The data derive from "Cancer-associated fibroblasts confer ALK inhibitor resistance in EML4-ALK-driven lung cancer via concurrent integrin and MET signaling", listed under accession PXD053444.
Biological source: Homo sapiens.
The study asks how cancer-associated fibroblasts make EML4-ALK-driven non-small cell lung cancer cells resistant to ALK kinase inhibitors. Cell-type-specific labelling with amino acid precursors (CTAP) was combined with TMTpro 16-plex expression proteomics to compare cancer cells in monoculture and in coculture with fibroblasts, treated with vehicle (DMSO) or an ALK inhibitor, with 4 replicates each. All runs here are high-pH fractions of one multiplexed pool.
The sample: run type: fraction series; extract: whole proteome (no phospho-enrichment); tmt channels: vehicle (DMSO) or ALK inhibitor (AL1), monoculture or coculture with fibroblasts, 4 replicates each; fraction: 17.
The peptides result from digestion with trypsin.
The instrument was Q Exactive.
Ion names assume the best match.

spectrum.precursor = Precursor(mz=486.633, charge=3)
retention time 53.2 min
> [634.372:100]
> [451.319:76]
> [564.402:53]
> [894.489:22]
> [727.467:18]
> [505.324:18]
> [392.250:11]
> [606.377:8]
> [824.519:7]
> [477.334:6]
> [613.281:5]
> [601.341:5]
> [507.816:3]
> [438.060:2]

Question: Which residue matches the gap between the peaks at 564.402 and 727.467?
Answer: The gap is 163.065, which matches tyrosine (Y), residue mass 163.063.

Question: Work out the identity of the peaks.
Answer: 451.319 (y1 +K(+304.21)), 564.402 (y2 +L), 727.467 (y3 +Y), 824.519 (y4 +P), 392.250 (b1 +(+304.21)-S), 505.324 (b2 +I), 634.372 (b3 +E), 894.489 (b5 +PY), 477.334 (a2), 606.377 (a3)

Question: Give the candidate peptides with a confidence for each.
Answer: (+304.21)-SIEPYLK(+304.21)
Reliability: 99%